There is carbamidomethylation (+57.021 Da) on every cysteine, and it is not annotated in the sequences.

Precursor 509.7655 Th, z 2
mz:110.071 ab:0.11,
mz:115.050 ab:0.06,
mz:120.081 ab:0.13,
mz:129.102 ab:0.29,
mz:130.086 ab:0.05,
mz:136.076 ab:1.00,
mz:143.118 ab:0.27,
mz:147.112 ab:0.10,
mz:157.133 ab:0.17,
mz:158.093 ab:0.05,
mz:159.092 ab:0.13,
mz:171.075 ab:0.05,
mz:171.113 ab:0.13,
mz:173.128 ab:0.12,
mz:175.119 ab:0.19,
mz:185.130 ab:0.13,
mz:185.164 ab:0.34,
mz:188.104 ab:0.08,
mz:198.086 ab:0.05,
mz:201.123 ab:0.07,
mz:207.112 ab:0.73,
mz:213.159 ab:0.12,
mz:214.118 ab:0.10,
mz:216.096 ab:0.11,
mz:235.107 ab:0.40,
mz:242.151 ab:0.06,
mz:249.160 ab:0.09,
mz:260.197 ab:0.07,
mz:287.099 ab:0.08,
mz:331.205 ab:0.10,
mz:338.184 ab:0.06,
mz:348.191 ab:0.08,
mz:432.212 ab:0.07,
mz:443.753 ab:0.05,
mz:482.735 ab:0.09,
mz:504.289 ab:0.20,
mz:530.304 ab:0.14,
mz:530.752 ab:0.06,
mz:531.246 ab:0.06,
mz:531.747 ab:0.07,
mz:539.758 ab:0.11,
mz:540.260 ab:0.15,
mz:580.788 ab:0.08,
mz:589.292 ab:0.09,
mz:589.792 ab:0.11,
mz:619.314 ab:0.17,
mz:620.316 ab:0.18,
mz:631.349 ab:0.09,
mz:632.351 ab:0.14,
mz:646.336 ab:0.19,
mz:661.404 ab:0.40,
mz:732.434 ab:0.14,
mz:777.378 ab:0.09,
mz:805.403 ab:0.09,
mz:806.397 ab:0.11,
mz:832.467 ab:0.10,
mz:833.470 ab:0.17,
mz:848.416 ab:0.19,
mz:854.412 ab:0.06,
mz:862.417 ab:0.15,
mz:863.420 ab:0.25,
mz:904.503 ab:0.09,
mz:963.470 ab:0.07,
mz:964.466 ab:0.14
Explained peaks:
m/z 136.076: imm Y
m/z 661.404: y5
m/z 175.119: y1
m/z 732.434: y6
m/z 331.205: y5++
m/z 287.099: b4
m/z 115.050: b2
m/z 338.184: y2
m/z 158.093: y1-NH3
Sequences that fit:
1. GGGDAPLIYR: 0.80
Neutral mass: 1017.516 Da

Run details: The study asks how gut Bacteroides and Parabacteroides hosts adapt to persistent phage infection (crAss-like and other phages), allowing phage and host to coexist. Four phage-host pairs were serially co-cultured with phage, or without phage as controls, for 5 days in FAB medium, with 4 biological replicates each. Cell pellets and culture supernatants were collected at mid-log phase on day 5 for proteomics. Proteins were proteolysed with trypsin. Instrument and fragmentation method: Orbitrap Exploris 480, HCD.